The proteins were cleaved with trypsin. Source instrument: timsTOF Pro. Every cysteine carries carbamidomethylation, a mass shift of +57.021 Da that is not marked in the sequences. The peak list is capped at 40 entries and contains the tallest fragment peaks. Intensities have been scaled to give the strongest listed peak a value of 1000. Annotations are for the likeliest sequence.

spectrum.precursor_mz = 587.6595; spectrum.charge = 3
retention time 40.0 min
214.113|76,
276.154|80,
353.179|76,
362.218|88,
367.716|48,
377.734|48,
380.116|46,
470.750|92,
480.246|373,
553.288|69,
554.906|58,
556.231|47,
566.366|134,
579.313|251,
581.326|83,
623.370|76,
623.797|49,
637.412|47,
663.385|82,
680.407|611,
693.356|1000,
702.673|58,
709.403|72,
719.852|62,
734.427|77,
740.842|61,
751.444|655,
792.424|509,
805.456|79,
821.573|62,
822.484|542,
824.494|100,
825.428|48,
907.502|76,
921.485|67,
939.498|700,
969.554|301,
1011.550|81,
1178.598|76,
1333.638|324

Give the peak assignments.
276.154: y2
480.246: y4
579.313: y5
693.356: y6
792.424: y7
939.498: y8
566.366: b6
680.407: b7
751.444: b8
822.484: b9
969.554: b10
921.485: y8-H2O
1178.598: y11-NH3
663.385: b7-NH3
734.427: b8-NH3
367.716: b8-NH3^2
805.456: b9-NH3

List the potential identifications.
  KPVAGLNAAFVNVGFEK (confidence 99%)

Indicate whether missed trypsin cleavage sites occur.
No.

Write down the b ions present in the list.
b6, b7, b8, b9 and b10.

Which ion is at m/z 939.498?
For m/z 939.498, the assignment is y8: the last 8 residues (FVNVGFEK), charge 1+.

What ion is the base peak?
m/z 693.356 is assigned as y6, that is, the last 6 residues (NVGFEK), charge 1+.